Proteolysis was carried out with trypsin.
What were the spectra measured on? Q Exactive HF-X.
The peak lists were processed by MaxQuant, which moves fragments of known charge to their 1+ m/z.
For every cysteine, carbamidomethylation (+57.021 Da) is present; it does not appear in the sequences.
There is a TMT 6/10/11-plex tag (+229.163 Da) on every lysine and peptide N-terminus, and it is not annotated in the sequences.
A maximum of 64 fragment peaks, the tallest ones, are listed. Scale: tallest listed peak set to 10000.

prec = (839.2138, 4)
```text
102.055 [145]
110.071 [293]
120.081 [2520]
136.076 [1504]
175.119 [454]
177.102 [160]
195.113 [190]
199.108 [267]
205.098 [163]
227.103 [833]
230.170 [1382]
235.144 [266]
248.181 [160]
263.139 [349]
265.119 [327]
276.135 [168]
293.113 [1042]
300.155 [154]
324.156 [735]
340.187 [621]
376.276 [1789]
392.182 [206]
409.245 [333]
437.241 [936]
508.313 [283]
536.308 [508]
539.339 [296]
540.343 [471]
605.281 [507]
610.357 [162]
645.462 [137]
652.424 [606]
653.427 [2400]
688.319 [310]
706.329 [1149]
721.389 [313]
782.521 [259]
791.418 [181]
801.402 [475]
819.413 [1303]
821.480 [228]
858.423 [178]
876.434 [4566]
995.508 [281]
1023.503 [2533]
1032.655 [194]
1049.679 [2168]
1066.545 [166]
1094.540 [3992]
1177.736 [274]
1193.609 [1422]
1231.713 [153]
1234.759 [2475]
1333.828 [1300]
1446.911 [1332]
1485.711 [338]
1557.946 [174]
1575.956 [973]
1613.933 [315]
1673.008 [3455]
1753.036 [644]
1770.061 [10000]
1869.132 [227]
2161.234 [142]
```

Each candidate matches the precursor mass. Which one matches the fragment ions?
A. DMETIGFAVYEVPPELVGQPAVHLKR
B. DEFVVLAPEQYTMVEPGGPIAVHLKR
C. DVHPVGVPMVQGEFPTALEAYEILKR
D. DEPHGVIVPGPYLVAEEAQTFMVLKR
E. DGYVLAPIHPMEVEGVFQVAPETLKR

Choice A, DMETIGFAVYEVPPELVGQPAVHLKR.

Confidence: very high
Matched peaks: 102.055 is E immonium, 110.071 is H immonium, 120.081 is F immonium, 136.076 is Y immonium, 175.119 is y1, 177.102 is internal GF-CO, 195.113 is internal PP, 199.108 is internal PE-CO, 205.098 is internal GF, 227.103 is internal PE, 230.170 is tag ion, 235.144 is internal VY-CO, 263.139 is internal VY, 265.119 is internal YE-CO, 276.135 is internal GFA, 293.113 is internal YE, 324.156 is internal PPE, 340.187 is internal PEL, 392.182 is internal VYE, 437.241 is internal PPEL, 536.308 is internal PPELV, 605.281 is b3, 645.462 is y3, 688.319 is b4-H2O, 706.329 is b4, 782.521 is y4, 791.418 is a5, 801.402 is b5-H2O, 819.413 is b5, 858.423 is b6-H2O, 876.434 is b6, 995.508 is a7, 1023.503 is b7, 1032.655 is y7-NH3, 1049.679 is y7, 1066.545 is a8, 1094.540 is b8, 1177.736 is y8, 1193.609 is b9, 1234.759 is y9, 1333.828 is y10, 1446.911 is y11, 1485.711 is b11, 1557.946 is y12-H2O, 1575.956 is y12, 1673.008 is y13, 1753.036 is y14-NH3, 1770.061 is y14, 1869.132 is y15, 2161.234 is y17